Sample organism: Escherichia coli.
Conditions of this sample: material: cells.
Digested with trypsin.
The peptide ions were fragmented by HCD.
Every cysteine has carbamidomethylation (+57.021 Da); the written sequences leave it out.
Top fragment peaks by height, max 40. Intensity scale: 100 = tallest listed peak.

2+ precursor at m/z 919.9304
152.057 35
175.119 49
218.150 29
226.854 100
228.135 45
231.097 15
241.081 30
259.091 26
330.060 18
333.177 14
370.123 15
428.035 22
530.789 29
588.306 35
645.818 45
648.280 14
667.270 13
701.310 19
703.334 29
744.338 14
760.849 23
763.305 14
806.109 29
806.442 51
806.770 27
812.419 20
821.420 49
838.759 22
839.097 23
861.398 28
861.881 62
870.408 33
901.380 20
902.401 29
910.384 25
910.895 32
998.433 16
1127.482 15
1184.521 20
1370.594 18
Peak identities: y(2) at 218.150, b(2) at 228.135, y(3) at 333.177, y(6) at 648.280, y(7) at 763.305, y(16)-18(2+) at 861.398, y(16)-17(2+) at 861.881, y(16)(2+) at 870.408, y(10) at 1127.482, y(11) at 1184.521, y(13) at 1370.594
Candidate sequences:
- VQIQDAGHQVDDAEDAK	0.99
Chemical formula: C75H119N23O31
Share of listed intensity explained: 25%
Cleavages seen: 9 of 16
Protein's organism: Escherichia coli
Precursor neutral mass: 1837.846 Da
Residues the ladder does not order: I3-Q4, D5-A6, H8-V10, D12-E14, A16-K17